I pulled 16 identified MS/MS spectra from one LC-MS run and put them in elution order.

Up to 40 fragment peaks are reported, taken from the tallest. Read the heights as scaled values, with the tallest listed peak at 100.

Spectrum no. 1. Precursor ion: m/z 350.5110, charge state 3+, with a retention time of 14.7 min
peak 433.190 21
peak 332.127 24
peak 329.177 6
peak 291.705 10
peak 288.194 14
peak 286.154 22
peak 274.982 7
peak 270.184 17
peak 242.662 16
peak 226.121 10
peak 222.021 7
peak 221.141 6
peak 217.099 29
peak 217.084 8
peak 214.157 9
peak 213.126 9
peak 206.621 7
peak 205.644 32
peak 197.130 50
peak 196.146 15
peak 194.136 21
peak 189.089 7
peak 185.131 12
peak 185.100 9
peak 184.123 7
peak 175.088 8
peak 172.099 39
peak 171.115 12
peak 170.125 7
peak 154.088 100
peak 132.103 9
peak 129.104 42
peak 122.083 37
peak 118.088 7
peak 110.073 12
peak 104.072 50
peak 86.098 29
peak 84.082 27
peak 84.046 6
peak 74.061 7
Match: REM[Oxidation]AGDNKL 90%
Modifications: oxidation on M3
Cleavages seen: 3 of 8
From protein: Stress-70 protein, mitochondrial (HSPA9, P38646)
Organism: Homo sapiens
Peak assignments:
- 84.046: imm(E-H2O)
- 84.082: imm(K-NH3)
- 86.098: imm(L/I)
- 132.103: y1
- 217.099: b3^2+
- 286.154: b2
- 329.177: precursor-CH4SO^3+
- 433.190: b3

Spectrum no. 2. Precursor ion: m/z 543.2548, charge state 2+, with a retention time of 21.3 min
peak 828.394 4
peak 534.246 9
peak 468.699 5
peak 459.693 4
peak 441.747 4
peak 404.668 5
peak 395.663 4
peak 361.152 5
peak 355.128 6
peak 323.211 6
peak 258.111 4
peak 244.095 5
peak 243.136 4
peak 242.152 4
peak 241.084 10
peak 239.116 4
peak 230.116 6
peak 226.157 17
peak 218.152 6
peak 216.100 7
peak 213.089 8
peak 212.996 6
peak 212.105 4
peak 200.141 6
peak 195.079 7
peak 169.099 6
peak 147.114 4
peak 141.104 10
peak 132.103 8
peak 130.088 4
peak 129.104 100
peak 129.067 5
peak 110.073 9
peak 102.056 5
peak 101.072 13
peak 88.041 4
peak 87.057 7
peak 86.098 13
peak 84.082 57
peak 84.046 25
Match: QENETHSQL 90%
Modifications: none
Cleavages seen: 2 of 8
From protein: Intraflagellar transport protein 74 homolog (IFT74, Q96LB3)
Organism: Homo sapiens
Peak assignments:
- 84.046: imm(E-H2O)
- 86.098: imm(L/I)
- 87.057: imm(N)
- 101.072: a1
- 102.056: imm(E)
- 110.073: imm(H)
- 132.103: y1
- 230.116: a2
- 241.084: b2-NH3
- 242.152: y2-H2O
- 243.136: y2-NH3
- 258.111: b2
- 355.128: b3-NH3
- 361.152: b6-H2O^2+
- 404.668: b7-H2O^2+
- 468.699: b8-H2O^2+
- 534.246: precursor-H2O^2+
- 828.394: y7

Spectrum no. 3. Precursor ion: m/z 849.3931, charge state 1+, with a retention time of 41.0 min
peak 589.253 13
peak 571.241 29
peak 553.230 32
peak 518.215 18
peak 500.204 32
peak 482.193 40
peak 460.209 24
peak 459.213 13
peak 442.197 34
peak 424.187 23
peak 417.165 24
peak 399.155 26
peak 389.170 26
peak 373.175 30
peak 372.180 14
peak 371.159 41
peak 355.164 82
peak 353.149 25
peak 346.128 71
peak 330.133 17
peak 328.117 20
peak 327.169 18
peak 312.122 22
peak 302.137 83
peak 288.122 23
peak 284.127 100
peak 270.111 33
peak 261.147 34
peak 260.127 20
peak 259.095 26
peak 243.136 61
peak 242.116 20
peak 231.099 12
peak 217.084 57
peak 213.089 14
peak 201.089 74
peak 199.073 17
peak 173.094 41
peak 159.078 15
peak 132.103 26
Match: AETASEEL 99%
Modifications: none
Cleavages seen: 6 of 7
From protein: Structural maintenance of chromosomes protein 4 (SMC4, Q9NTJ3)
Organism: Homo sapiens
Peak assignments:
- 132.103: y1
- 173.094: a2
- 201.089: b2
- 242.116: internal-TAS-H2O
- 243.136: y2-H2O
- 260.127: internal-TAS
- 261.147: y2
- 270.111: internal-ASE-H2O
- 288.122: internal-ASE
- 302.137: b3
- 328.117: internal-SEE-H2O
- 346.128: internal-SEE
- 355.164: b4-H2O
- 372.180: y3-H2O
- 373.175: b4
- 389.170: internal-ETAS
- 417.165: internal-ASEE
- 442.197: b5-H2O
- 459.213: y4-H2O
- 460.209: b5
- 571.241: b6-H2O
- 589.253: b6

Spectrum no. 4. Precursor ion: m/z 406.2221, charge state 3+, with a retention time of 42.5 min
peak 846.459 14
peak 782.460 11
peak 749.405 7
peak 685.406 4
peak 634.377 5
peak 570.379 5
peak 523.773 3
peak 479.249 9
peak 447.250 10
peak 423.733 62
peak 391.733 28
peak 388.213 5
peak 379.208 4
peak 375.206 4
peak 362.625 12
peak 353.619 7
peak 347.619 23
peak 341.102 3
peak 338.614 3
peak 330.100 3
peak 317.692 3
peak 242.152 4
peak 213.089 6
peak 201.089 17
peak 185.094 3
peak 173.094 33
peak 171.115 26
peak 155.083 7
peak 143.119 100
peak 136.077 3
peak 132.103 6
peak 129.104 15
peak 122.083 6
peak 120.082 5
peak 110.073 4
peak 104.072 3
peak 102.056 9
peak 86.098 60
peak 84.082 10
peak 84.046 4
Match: GLAEPDM[Oxidation]LRKA 99%
Modifications: oxidation on M7
Cleavages seen: 5 of 10
From protein: Origin recognition complex subunit 6 (ORC6, Q9Y5N6)
Organism: Homo sapiens
Peak assignments:
- 84.046: imm(E-H2O)
- 84.082: imm(K-NH3)
- 86.098: imm(L/I)
- 102.056: imm(E)
- 143.119: a2
- 171.115: b2
- 173.094: internal-AE-CO
- 185.094: internal-PD-CO
- 201.089: internal-AE
- 213.089: internal-PD
- 242.152: b3
- 317.692: y5^2+
- 375.206: y6^2+
- 391.733: y7-CH4SO^2+
- 423.733: y7^2+
- 479.249: y8-H2O^2+
- 523.773: y9^2+
- 570.379: y5-CH4SO
- 634.377: y5
- 685.406: y6-CH4SO
- 749.405: y6
- 782.460: y7-CH4SO
- 846.459: y7

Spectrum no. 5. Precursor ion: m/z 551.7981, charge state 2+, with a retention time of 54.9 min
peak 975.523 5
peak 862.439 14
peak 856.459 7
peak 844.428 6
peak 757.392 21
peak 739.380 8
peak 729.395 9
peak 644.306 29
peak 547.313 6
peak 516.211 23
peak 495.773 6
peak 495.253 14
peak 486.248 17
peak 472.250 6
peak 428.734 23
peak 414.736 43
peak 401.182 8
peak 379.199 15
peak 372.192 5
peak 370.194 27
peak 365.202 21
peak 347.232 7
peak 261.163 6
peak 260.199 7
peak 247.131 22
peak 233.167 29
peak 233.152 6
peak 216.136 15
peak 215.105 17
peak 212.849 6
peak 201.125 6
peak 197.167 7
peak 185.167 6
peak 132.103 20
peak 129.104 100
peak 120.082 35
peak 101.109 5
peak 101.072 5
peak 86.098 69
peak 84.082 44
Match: REDDKIVDL 99%
Modifications: none
Cleavages seen: 6 of 8
From protein: General transcription and DNA repair factor IIH helicase/translocase subunit XPB (ERCC3, P19447)
Organism: Homo sapiens
Peak assignments:
- 84.082: imm(K-NH3)
- 86.098: imm(L/I)
- 101.109: imm(K)
- 132.103: y1
- 247.131: y2
- 370.194: b6-H2O^2+
- 379.199: b6^2+
- 401.182: b3
- 428.734: b7^2+
- 472.250: internal-DDKI
- 486.248: b8^2+
- 516.211: b4
- 644.306: b5
- 729.395: a6
- 739.380: b6-H2O
- 757.392: b6
- 856.459: b7

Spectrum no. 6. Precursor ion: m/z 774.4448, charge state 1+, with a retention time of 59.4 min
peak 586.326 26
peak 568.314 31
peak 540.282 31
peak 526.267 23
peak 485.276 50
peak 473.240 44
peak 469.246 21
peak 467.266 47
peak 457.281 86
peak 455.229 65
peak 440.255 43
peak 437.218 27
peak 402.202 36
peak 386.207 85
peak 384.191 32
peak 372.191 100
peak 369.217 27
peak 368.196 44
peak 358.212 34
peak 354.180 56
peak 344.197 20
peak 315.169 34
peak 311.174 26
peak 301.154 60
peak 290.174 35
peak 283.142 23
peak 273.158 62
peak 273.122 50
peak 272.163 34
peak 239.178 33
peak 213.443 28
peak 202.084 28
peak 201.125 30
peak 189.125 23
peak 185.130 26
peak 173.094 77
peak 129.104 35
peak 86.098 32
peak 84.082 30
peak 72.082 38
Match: ALSGGVTAV 99%
Modifications: none
Cleavages seen: 5 of 8
From protein: Man(5)GlcNAc(2)-PP-dolichol translocation protein RFT1 (RFT1, Q96AA3)
Organism: Homo sapiens
Peak assignments:
- 72.082: imm(V)
- 86.098: imm(L/I)
- 185.130: b2
- 189.125: y2
- 202.084: internal-SGG
- 272.163: b3
- 290.174: y3
- 301.154: internal-SGGV
- 311.174: b4-H2O
- 315.169: internal-LSGG
- 358.212: a5
- 368.196: b5-H2O
- 386.207: b5
- 457.281: a6
- 467.266: b6-H2O
- 485.276: b6
- 568.314: b7-H2O
- 586.326: b7

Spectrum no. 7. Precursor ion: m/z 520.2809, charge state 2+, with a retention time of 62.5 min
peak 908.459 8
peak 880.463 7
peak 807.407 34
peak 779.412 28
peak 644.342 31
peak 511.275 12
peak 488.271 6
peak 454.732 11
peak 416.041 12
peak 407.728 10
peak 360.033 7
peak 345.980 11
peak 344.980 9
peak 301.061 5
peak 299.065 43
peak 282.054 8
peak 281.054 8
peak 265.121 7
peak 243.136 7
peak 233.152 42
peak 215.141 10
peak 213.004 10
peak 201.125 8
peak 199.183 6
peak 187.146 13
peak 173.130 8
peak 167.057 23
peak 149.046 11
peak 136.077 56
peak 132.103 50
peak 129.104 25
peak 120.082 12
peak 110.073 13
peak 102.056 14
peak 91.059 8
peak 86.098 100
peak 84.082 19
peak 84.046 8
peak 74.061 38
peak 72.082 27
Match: RETISGYTL 90%
Modifications: none
Cleavages seen: 3 of 8
From protein: Protocadherin Fat 1 (FAT1, Q14517)
Organism: Homo sapiens
Peak assignments:
- 74.061: imm(T)
- 84.046: imm(E-H2O)
- 86.098: imm(L/I)
- 102.056: imm(E)
- 132.103: y1
- 136.077: imm(Y)
- 173.130: internal-IS-CO
- 201.125: internal-IS
- 215.141: y2-H2O
- 233.152: y2
- 265.121: internal-YT
- 454.732: b8^2+
- 511.275: precursor-H2O^2+
- 644.342: b6
- 779.412: a7
- 807.407: b7
- 880.463: a8
- 908.459: b8

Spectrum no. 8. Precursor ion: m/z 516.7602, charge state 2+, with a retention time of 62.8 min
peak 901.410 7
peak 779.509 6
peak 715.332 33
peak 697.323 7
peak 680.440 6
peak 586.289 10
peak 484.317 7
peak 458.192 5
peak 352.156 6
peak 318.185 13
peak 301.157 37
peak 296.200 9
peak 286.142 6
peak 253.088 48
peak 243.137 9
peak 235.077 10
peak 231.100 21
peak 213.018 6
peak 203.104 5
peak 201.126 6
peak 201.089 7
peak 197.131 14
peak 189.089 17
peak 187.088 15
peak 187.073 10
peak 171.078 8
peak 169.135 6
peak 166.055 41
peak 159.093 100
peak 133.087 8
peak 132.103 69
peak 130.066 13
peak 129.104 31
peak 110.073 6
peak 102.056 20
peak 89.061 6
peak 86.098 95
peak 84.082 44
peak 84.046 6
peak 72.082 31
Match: KEAEGAEWL 90%
Modifications: none
Cleavages seen: 3 of 8
From protein: Elongator complex protein 2 (ELP2, Q6IA86)
Organism: Homo sapiens
Peak assignments:
- 84.046: imm(E-H2O)
- 84.082: imm(K-NH3)
- 86.098: imm(L/I)
- 102.056: imm(E)
- 132.103: y1
- 159.093: imm(W)
- 187.073: internal-EG
- 201.089: internal-EA
- 318.185: y2
- 586.289: b6
- 697.323: b7-H2O
- 715.332: b7
- 901.410: b8

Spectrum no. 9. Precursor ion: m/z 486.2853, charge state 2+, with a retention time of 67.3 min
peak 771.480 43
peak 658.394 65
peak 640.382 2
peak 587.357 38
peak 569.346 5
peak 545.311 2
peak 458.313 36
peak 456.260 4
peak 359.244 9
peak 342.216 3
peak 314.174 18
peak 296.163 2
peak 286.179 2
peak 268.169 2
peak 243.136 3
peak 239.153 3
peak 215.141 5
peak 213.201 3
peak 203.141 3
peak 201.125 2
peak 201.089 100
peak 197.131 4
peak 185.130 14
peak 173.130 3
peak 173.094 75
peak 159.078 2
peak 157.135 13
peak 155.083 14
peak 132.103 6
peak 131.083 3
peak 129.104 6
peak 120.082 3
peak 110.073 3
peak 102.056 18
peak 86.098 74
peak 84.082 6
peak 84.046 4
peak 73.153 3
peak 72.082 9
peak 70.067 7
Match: AELAEVRAL 99%
Modifications: none
Cleavages seen: 7 of 8
From protein: Centromere protein P (CENPP, Q6IPU0)
Organism: Homo sapiens
Peak assignments:
- 72.082: imm(V)
- 84.046: imm(E-H2O)
- 86.098: imm(L/I)
- 102.056: imm(E)
- 132.103: y1
- 173.094: a2
- 185.130: y2-H2O
- 201.089: b2
- 203.141: y2
- 215.141: internal-EL-CO
- 243.136: internal-EL
- 286.179: a3
- 296.163: b3-H2O
- 314.174: b3
- 342.216: y3-NH3
- 359.244: y3
- 456.260: internal-AEVR
- 458.313: y4
- 569.346: y5-H2O
- 587.357: y5
- 640.382: y6-H2O
- 658.394: y6
- 771.480: y7

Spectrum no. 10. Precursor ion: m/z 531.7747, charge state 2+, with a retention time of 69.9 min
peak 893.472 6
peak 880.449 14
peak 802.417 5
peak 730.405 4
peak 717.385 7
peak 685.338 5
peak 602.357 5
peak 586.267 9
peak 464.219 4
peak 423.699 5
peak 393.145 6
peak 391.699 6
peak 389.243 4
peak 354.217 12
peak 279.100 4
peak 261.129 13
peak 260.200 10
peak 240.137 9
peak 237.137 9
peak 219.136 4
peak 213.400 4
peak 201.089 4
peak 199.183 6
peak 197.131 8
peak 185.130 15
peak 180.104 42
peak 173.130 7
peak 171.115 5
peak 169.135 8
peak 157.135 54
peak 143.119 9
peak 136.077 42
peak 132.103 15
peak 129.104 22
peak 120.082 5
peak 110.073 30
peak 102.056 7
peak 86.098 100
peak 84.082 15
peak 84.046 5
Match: LM[Oxidation]YDAVHVV 90%
Modifications: oxidation on M2
Cleavages seen: 3 of 8
From protein: Glutamate receptor ionotropic, kainate 2 (GRIK2, Q13002)
Organism: Homo sapiens
Peak assignments:
- 86.098: imm(L/I)
- 110.073: imm(H)
- 136.077: imm(Y)
- 197.131: b2-CH4SO
- 261.129: b2
- 354.217: y3
- 423.699: b7^2+
- 464.219: b8-H2O^2+
- 802.417: y7

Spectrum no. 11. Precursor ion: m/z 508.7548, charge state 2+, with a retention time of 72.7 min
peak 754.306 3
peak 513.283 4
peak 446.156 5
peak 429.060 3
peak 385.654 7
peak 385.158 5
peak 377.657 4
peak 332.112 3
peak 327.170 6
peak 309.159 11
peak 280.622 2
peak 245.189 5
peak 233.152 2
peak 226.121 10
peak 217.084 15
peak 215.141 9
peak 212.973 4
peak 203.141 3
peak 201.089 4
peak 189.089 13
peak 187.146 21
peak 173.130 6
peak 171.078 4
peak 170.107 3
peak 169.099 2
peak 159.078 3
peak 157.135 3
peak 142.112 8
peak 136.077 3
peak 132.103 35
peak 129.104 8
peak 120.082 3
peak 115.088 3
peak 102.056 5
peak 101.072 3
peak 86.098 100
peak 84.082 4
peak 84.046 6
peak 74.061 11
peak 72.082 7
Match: SEDNPQTLL 99%
Modifications: none
Cleavages seen: 5 of 8
Peak assignments:
- 74.061: imm(T)
- 84.046: imm(E-H2O)
- 86.098: imm(L/I)
- 101.072: imm(Q)
- 102.056: imm(E)
- 132.103: y1
- 187.146: internal-TL-CO
- 189.089: a2
- 215.141: internal-TL
- 217.084: b2
- 226.121: internal-PQ
- 245.189: y2
- 309.159: internal-PQT-H2O
- 327.170: internal-PQT
- 332.112: b3
- 446.156: b4
- 754.306: b7-H2O

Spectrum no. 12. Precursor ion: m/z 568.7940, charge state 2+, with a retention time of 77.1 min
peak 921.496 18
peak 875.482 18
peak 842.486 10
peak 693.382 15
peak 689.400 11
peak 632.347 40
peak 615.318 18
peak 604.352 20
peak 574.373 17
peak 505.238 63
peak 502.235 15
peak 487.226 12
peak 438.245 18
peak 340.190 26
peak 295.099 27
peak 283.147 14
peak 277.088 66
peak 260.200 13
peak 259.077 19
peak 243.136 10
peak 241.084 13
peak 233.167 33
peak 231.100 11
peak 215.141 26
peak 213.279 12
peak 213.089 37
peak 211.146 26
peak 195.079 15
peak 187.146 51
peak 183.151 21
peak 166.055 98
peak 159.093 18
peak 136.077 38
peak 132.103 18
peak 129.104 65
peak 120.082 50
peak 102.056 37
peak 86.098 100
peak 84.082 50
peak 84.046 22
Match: KEFNIPLEM[Oxidation] 90%
Modifications: oxidation on M9
Cleavages seen: 3 of 8
From protein: Phosphatidylinositol 4-kinase alpha (PI4KA, P42356)
Organism: Homo sapiens
Peak assignments:
- 84.046: imm(E-H2O)
- 84.082: imm(K-NH3)
- 86.098: imm(L/I)
- 102.056: imm(E)
- 120.082: imm(F)
- 166.055: y1
- 183.151: internal-IP-CO
- 211.146: internal-IP
- 215.141: internal-LE-CO
- 231.100: y2-CH4SO
- 243.136: internal-LE
- 277.088: y2-H2O
- 295.099: y2
- 340.190: internal-PLE
- 487.226: y4-H2O
- 502.235: b4-NH3
- 505.238: y4
- 604.352: a5
- 615.318: b5-NH3
- 632.347: b5
- 842.486: b7

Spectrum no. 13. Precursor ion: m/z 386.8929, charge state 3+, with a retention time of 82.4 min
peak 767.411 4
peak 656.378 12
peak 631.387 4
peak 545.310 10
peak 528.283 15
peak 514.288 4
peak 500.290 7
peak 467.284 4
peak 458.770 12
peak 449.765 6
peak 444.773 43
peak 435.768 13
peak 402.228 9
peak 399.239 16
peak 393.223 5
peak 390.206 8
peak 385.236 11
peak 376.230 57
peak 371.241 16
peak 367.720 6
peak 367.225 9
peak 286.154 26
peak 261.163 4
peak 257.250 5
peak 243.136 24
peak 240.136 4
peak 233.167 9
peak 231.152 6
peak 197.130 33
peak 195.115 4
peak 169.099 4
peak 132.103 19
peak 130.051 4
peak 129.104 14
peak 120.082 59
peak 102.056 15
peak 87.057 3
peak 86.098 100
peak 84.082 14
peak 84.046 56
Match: IEFIKHCRL 90%
From protein: Coiled-coil domain-containing protein 180 (CCDC180, Q9P1Z9)
Organism: Homo sapiens
Peak assignments:
- 84.046: imm(E-H2O)
- 84.082: imm(K-NH3)
- 86.098: imm(L/I)
- 102.056: imm(E)
- 120.082: imm(F)
- 132.103: y1
- 243.136: b2
- 376.230: b6-NH3^2+
- 385.236: y6^2+
- 390.206: b3
- 458.770: y7^2+
- 514.288: b8^2+
- 528.283: y4
- 631.387: b5
- 656.378: y5

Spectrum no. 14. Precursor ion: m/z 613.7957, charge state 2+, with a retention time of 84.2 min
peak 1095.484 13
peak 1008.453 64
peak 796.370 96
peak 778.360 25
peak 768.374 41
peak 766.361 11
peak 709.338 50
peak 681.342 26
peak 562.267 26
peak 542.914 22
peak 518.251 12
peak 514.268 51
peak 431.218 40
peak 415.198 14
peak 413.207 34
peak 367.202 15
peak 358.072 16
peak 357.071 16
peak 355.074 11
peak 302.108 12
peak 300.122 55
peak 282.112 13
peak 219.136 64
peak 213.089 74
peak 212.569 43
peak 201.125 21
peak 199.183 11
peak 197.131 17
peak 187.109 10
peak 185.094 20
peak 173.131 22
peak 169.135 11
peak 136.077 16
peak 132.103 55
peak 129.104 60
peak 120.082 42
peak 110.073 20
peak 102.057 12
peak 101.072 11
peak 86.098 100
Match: REEFFSPDSL 99%
Modifications: none
Cleavages seen: 6 of 9
From protein: Zinc finger and BTB domain-containing protein 5 (ZBTB5, O15062)
Organism: Homo sapiens
Peak assignments:
- 86.098: imm(L/I)
- 102.057: imm(E)
- 120.082: imm(F)
- 132.103: y1
- 185.094: internal-SP
- 201.125: y2-H2O
- 213.089: internal-PD
- 219.136: y2
- 282.112: internal-SPD-H2O
- 300.122: internal-SPD
- 413.207: y4-H2O
- 415.198: b3
- 431.218: y4
- 518.251: y5
- 562.267: b4
- 681.342: a5
- 709.338: b5
- 768.374: a6
- 778.360: b6-H2O
- 796.370: b6
- 1008.453: b8
- 1095.484: b9

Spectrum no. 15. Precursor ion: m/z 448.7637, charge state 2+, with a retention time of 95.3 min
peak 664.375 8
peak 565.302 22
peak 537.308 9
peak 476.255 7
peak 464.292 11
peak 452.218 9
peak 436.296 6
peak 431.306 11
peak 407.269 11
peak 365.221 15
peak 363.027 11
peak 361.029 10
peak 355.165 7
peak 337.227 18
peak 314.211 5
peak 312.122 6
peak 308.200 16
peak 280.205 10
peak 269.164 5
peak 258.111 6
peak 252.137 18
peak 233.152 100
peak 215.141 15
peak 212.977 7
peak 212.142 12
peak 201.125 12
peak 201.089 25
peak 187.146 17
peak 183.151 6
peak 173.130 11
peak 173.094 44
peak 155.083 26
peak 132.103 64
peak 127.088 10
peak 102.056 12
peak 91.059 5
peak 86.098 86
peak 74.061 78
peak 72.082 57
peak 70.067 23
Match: AEGPPIVTL 99%
Modifications: none
Cleavages seen: 7 of 8
From protein: Carnitine O-acetyltransferase (CRAT, P43155)
Organism: Homo sapiens
Peak assignments:
- 70.067: imm(P)
- 72.082: imm(V)
- 74.061: imm(T)
- 86.098: imm(L/I)
- 102.056: imm(E)
- 127.088: internal-GP-CO
- 132.103: y1
- 155.083: internal-GP
- 173.094: a2
- 173.130: internal-VT-CO
- 201.089: b2
- 201.125: internal-VT
- 215.141: y2-H2O
- 233.152: y2
- 252.137: internal-GPP
- 258.111: b3
- 308.200: internal-PPI
- 314.211: y3-H2O
- 355.165: b4
- 365.221: internal-GPPI
- 407.269: internal-PPIV
- 452.218: b5
- 537.308: a6
- 565.302: b6
- 664.375: b7

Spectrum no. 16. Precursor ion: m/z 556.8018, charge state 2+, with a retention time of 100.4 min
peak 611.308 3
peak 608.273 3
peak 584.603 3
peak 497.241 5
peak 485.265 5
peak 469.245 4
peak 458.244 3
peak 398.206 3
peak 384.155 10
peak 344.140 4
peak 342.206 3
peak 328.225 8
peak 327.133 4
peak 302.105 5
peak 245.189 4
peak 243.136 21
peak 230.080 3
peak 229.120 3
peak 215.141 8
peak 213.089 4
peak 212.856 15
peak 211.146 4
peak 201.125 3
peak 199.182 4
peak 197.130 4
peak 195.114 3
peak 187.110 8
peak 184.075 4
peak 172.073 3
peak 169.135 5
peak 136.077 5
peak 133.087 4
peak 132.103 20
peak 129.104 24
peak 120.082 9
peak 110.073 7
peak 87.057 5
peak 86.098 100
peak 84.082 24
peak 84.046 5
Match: LEIEPDGNIL 90%
Modifications: none
Cleavages seen: 4 of 9
From protein: Ninein (NIN, Q8N4C6)
Organism: Homo sapiens
Peak assignments:
- 84.046: imm(E-H2O)
- 86.098: imm(L/I)
- 87.057: imm(N)
- 132.103: y1
- 172.073: internal-GN
- 213.089: internal-PD
- 215.141: a2
- 243.136: b2
- 245.189: y2
- 328.225: a3
- 342.206: y3-NH3
- 384.155: internal-PDGN
- 485.265: b4
- 497.241: internal-PDGNI
- 611.308: y6-NH3

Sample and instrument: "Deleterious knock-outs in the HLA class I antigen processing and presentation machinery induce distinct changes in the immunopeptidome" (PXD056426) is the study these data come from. Sample origin: Homo sapiens. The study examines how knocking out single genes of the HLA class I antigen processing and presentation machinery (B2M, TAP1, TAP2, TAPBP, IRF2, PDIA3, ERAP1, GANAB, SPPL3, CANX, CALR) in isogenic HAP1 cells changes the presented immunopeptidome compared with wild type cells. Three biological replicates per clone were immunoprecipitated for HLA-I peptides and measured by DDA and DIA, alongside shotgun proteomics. The sample: strain: HAP1; material: cultured cells; extract: HLA class I immunopeptides (W6/32 immunoprecipitation). The peptides were not produced by a protease digestion step. Precursors were fragmented using HCD; instrument: Q Exactive HF.